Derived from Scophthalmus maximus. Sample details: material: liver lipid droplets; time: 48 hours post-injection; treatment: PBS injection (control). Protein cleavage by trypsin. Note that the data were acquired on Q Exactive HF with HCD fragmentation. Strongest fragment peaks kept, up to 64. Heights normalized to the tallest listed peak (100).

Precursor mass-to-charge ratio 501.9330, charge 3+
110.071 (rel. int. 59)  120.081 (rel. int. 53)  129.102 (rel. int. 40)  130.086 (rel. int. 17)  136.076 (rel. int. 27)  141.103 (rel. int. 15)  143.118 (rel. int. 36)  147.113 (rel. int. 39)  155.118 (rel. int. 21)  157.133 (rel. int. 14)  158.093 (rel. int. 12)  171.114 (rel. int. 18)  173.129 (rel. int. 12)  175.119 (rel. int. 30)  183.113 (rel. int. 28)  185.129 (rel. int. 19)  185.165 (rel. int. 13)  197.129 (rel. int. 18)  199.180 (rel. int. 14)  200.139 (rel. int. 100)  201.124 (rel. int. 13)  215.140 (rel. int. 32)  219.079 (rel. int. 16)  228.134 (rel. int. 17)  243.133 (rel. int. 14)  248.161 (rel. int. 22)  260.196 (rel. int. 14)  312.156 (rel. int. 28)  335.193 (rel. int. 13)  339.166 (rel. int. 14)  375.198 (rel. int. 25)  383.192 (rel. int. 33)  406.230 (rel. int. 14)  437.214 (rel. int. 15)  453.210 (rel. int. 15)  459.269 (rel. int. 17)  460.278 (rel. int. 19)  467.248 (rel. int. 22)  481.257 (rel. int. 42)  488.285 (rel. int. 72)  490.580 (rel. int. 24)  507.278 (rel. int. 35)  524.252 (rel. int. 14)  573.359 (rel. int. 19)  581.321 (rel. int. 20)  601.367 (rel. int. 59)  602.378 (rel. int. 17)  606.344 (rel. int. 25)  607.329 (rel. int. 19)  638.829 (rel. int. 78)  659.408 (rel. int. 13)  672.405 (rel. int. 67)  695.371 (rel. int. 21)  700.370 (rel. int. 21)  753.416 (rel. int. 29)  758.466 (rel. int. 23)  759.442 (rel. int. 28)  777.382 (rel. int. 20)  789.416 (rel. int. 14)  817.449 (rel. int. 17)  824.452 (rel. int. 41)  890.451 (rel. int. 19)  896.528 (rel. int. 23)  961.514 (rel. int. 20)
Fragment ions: 147.113 -> y1+; 248.161 -> y2+; 335.193 -> y3+; 406.230 -> y4+; 507.278 -> y5+; 606.344 -> y6+; 753.416 -> y7+; 824.452 -> y8+; 961.514 -> y9+; 481.257 -> y9++; 581.321 -> y11++; 638.829 -> y12++; 695.371 -> y13++; 228.134 -> b2+; 129.102 -> y1-H2O+; 130.086 -> y1-NH3+; 200.139 -> a2+; 453.210 -> internal DSLH; 110.071 -> Imm-H; 120.081 -> Imm-F
Top hit: NLDSLHAFVTASTK (0.99)
Calculated mass: 1502.7729 Da | Intensity explained: 41% | Bonds covered: 12 of 13 | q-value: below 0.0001 | Observed mass: 1502.777 Da | Order not shown by the fragments: S4-L5
Another precursor seems to contribute: ESLAILAER (2+), giving 175.119 -> y1+; 375.198 -> y3+; 488.285 -> y4+; 601.367 -> y5+; 672.405 -> y6+